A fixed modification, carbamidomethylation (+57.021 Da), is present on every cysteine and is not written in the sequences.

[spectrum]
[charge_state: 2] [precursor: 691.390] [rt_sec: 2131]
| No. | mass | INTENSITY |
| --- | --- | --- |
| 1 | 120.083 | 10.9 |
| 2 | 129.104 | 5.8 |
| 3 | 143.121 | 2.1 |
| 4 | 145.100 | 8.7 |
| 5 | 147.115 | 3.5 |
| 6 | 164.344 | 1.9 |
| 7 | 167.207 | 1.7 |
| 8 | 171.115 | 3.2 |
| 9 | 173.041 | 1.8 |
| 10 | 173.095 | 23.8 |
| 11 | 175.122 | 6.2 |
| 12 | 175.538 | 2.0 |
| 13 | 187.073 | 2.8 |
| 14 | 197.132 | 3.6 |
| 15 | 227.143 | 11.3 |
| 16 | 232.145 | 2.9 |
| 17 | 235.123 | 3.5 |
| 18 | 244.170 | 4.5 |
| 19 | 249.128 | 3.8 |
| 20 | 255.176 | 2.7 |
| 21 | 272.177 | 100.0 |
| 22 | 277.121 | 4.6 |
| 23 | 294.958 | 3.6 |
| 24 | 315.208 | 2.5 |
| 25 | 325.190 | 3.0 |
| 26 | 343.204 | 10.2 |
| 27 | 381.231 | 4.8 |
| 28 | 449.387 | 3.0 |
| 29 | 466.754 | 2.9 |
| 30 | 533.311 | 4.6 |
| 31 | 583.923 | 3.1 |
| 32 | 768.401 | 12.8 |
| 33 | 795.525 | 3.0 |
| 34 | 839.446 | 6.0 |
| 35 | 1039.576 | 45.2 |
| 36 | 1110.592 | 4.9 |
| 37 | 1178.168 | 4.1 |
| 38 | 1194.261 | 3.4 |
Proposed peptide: (ac)-QTAVTAVEKPAPK, 50%
Ions assigned:
147.115 → y1
227.143 → y2-NH3
244.170 → y2
315.208 → y3

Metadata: The biological material was derived from Homo sapiens. Proteins were cut into peptides with trypsin. Fragmentation mode: HCD.